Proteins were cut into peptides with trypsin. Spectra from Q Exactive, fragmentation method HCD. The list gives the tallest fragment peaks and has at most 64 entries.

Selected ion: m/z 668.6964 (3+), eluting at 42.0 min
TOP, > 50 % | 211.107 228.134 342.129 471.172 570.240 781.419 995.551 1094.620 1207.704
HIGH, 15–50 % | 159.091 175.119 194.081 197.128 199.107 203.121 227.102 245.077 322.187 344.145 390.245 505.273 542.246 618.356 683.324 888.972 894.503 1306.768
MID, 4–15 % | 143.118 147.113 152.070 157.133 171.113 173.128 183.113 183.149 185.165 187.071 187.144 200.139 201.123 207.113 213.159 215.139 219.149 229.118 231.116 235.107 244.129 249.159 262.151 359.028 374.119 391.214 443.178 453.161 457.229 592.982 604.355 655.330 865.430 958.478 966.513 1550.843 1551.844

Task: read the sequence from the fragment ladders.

Neutral mass 2003.067 Da (precursor m/z 668.6964, 3+).

Reading from the C-terminal end, the y series starts at water plus a proton (19.018):
y1 175.119: +156.101 = R
y2 262.151: +87.032 = S
y3 390.245: +128.094 = K
y4 505.273: +115.028 = D
y5 618.356: +113.083 = L/I
y6 781.419: +163.063 = Y
y7 894.503: +113.084 = L/I
y8 995.551: +101.048 = T
y9 1094.620: +99.069 = V
y10 1207.704: +113.084 = L/I
y11 1306.768: +99.064 = V
y13 1550.843: +244.075 = maybe D + E, or M(+15.99) + P; order not shown
Between the last y ion and the whole peptide (MH+): 453.23 = residues left unassigned

What the steps support is <453.23><244.075>VLVTLYLDKSR; they leave the rest open. L is written for L/I.

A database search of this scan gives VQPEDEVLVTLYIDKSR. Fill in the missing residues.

453.23: VQPE, 453.222 by calculation
244.075: DE, 244.070 by calculation
Total: 2003.058 Da calculated, 2003.067 Da from the precursor.

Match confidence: 99%
Fragment ions: 173.128 is int VT-CO; 175.119 is y1; 183.113 is int VT-H2O; 185.165 is int VL-CO; 187.144 is int TL-CO; 197.128 is int TL-H2O; 199.107 is int PE-CO; 200.139 is a2; 201.123 is int VT; 211.107 is b2-NH3; 213.159 is int VL; 215.139 is int TL; 227.102 is int PE; 228.134 is b2; 229.118 is int EV; 244.129 is int DK; 245.077 is int ED; 262.151 is y2; 342.129 is int PED; 344.145 is int DEV; 374.119 is int EDE; 390.245 is y3; 391.214 is y6^2+; 457.229 is int DEVL; 471.172 is int PEDE; 505.273 is y4; 570.240 is int PEDEV; 592.982 is y15^3+; 604.355 is y10^2+; 618.356 is y5; 683.324 is int PEDEVL; 781.419 is y6; 888.972 is y15^2+; 894.503 is y7; 995.551 is y8; 1094.620 is y9; 1207.704 is y10; 1306.768 is y11; 1550.843 is y13; 1551.844 is y13 13C